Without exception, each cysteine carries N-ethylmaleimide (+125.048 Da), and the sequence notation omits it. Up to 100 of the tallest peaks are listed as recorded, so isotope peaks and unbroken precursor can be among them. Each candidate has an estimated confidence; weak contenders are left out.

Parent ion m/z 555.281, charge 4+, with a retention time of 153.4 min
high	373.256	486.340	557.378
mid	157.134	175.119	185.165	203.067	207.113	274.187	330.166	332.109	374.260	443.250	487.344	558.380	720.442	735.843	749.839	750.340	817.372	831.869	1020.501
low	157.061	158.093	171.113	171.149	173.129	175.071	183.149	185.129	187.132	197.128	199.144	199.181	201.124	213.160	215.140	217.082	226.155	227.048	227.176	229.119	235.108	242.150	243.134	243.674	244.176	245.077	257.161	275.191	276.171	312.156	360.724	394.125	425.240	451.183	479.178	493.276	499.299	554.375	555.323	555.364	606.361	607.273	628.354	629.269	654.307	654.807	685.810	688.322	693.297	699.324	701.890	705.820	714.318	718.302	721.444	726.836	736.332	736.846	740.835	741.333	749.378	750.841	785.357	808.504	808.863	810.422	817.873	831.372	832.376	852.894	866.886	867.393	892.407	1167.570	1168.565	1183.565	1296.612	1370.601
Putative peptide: SDEFKEKYDDLGAYAIVVR (secure)
Modifications: none
Elemental formula: C100H152N24O33
Cleavages seen: 13 of 18
Organism: Drosophila melanogaster
Observed mass: 2217.095 Da
Assignments: y(3) at 373.256, y(4) at 486.340, y(5) at 557.378, y(1) at 175.119, y(2) at 274.187, b(13)++ at 749.839, b(2) at 203.067, b(3) at 332.109, y(4) isotope at 487.344, y(3) isotope at 374.260, y(5) isotope at 558.380, b(13)++ isotope at 750.340, int(AI-CO) at 157.134, y(6) at 720.442, b(14)++ isotope at 831.869, int(AY-CO) at 207.113, int(IV-CO) at 185.165, b(13)-H2O++ at 740.835, b(4) at 479.178, b(13)-H2O++ isotope at 741.333, y(2)-NH3 at 257.161, int(AY) at 235.108, int(DL-CO) at 201.124, b(12)++ at 714.318, y(4)++ at 243.674, a(2) at 175.071, b(14)++ at 831.372, b(13)++ 2nd isotope at 750.841, b(10)++ at 629.269, int(AI) at 185.129, b(15)++ isotope at 867.393, b(15)++ at 866.886, int(FK) at 276.171, b(5) at 607.273, int(YDD) at 394.125, y(6) isotope at 721.444, int(IV) at 213.160, y(6)++ at 360.724, int(DE) at 245.077, int(VV-CO) at 171.149, int(VV) at 199.144, b(14)++ 2nd isotope at 832.376, int(LG) at 171.113, int(DE-CO) at 217.082, b(11)++ at 685.810, y(2) isotope at 275.191, a(4) at 451.183, y(3)++ at 187.132, int(LGA) at 242.150, y(1)-NH3 at 158.093, y(4)++ isotope at 244.176, b(11) at 1370.601, b(6)-H2O at 718.302, int(DL) at 229.119

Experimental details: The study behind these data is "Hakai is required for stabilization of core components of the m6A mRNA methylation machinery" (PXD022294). Taxon: Drosophila melanogaster. The sample: strain: S2R+; material: cells; genotype: control knockdown (lacZ dsRNA). Digestion: trypsin. Mass spectrometer: Q Exactive Plus. Fragmentation method: HCD.